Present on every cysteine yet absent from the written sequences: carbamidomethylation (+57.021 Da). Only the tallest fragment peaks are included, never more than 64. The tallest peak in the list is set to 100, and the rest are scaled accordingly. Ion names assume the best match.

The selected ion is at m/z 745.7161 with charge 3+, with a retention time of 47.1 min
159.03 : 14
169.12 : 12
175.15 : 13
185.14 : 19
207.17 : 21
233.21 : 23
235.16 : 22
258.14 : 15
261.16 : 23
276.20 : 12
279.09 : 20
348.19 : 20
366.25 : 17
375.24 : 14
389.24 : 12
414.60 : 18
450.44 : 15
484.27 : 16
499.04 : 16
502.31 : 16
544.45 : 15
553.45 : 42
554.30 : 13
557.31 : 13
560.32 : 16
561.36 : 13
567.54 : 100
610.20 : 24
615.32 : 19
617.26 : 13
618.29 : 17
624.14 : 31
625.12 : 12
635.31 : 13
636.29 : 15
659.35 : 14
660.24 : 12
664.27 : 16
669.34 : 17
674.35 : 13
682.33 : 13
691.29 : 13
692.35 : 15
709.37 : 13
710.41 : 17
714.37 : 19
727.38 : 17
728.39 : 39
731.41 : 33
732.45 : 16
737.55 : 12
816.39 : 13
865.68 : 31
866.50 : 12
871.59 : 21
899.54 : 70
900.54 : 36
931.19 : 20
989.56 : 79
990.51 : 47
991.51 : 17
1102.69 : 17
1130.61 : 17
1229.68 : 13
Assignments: 276.20 y2, 375.24 y3, 635.31 y5, 692.35 y6, 989.56 y9, 1102.69 y10, 618.29 b6, 731.41 b7, 366.25 b7^2+, 899.54 b9, 450.44 b9^2+, 499.04 b10^2+, 567.54 b11^2+, 624.14 b12^2+, 865.68 b17^2+, 931.19 b18^2+, 258.14 y2-18, 617.26 y5-18, 674.35 y6-18, 714.37 b7-17, 732.45 b7 iso1, 900.54 b9 iso1, 990.51 y9 iso1
Sequences that fit: {"RPSGYGLPAPHLPEAGEMVEK": 0.99}
Mods: none; Chemical formula: C99H155N27O30S; Calculated monoisotopic mass: 2234.1154 Da; Precursor error: +5.0 ppm; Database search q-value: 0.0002; Protein match: Uncharacterized protein (Tb08.5H5.720, Q57UI2); Location: 1018-1038; Precursor neutral mass: 2234.126 Da

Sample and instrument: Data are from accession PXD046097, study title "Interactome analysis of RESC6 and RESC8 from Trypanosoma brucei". Sample origin: Trypanosoma brucei. The sample: strain: procyclic form 29-13; material: mitochondrial extract; extract: streptavidin pulldown of biotinylated proteins; genotype: RESC6-TurboID, RESC14 RNAi. enzyme=trypsin. Fragment spectra were generated by HCD and measured on Orbitrap Fusion Lumos. Low-resolution MS/MS; allow 0.5 m/z on fragment masses.